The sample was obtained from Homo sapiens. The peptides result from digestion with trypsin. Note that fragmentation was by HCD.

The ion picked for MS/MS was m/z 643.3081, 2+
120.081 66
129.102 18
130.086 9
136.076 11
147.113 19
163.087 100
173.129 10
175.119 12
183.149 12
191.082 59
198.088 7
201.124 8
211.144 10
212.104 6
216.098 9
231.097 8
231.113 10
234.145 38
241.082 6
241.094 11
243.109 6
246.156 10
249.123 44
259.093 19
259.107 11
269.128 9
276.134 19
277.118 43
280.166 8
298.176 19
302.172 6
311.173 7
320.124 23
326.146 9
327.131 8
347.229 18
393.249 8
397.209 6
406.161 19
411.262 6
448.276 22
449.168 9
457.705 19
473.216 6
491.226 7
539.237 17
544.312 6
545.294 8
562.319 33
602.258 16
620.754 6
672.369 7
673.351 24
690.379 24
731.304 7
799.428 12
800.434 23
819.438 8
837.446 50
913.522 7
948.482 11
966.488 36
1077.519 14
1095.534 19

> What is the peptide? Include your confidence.
[Carbamyl]-FEEFQNTLSK - confident, 99%

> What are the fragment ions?
y1 147.113
y2 234.145
y3 347.229
y4 448.276
y5 562.319
y6 690.379
y7 837.446
y8 966.488
y9 1095.534
b1 191.082
b2 320.124
b3 449.168
y1-H2O 129.102
y1-NH3 130.086
y5-H2O 544.312
y5-NH3 545.294
y6-H2O 672.369
y6-NH3 673.351
y7-H2O 819.438
y8-H2O 948.482
y9-H2O 1077.519
a1 163.087
internal LS-CO 173.129
internal NT-H2O 198.088
internal LS 201.124
internal NT 216.098
internal EE-CO 231.097
internal EE-H2O 241.082
internal QN 243.109
internal EF-CO 249.123
internal EE 259.093
internal EF-H2O 259.107
internal FQ 276.134
internal EF 277.118
internal TLS 302.172
internal EEF 406.161
internal FQNT 491.226
immonium F 120.081

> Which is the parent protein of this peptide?
Alpha-taxilin (TXLNA, P40222), residues 394 to 403.